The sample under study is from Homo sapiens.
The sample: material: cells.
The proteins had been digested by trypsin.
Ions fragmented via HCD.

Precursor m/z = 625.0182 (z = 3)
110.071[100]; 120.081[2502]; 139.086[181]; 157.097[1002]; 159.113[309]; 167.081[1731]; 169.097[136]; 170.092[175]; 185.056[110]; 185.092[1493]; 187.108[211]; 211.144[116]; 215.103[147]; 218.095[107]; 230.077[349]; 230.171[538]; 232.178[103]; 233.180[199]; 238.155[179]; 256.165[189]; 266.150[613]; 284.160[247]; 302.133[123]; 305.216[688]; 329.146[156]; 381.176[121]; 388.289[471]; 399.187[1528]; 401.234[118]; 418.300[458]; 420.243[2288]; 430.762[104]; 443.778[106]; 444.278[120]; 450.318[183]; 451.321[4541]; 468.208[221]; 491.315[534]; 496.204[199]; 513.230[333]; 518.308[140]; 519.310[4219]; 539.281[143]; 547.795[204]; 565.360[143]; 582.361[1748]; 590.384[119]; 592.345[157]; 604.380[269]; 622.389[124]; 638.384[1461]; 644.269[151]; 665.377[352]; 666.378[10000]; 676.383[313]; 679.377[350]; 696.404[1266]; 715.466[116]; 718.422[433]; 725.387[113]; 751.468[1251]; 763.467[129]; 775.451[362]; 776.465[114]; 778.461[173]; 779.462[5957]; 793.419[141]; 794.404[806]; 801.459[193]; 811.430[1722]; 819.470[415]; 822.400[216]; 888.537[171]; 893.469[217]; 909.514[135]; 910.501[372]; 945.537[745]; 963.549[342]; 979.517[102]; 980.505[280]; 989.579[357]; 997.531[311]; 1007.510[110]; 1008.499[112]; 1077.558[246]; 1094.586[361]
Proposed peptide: [TMTpro]-DVFLPSVDNMK[TMTpro] (99%)
Mods: a TMTpro tag on the N-terminus and a TMTpro tag on K11
Molecular formula: C72[13C]14H139N15[15N]4O24S
Monoisotopic mass: 1872.0312 Da
Explained intensity: 85%
Protein match: VIP36-like protein (LMAN2L, Q9H0V9)
Protein positions: 288-298
Protein's organism: Homo sapiens
Observed mass: 1872.033 Da
Residues whose order the peaks leave open: none
Peaks accounted for: 120.081 Imm-F | 157.097 internal PS-CO | 159.113 internal SV-CO | 167.081 internal PS-H2O | 169.097 internal SV-H2O | 185.092 internal PS | 187.108 internal SV | 211.144 internal LP | 215.103 internal VD | 230.077 internal DN | 266.150 internal PSV-H2O | 284.160 internal PSV | 302.133 internal SVD | 305.216 whole tag | 329.146 internal VDN | 399.187 internal PSVD | 420.243 b1 | 451.321 y1 | 491.315 a2 | 513.230 internal PSVDN | 519.310 b2 | 539.281 y7-NH3 2+ | 547.795 y7 2+ | 582.361 y2 | 638.384 a3 | 644.269 internal PSVDNM | 666.378 b3 | 679.377 y3-NH3 | 696.404 y3 | 751.468 a4 | 779.462 b4 | 793.419 y4-H2O | 794.404 y4-NH3 | 811.430 y4 | 893.469 y5-NH3 | 910.501 y5 | 945.537 b6-H2O | 963.549 b6 | 979.517 y6-H2O | 980.505 y6-NH3 | 997.531 y6 | 1077.558 y7-NH3 | 1094.586 y7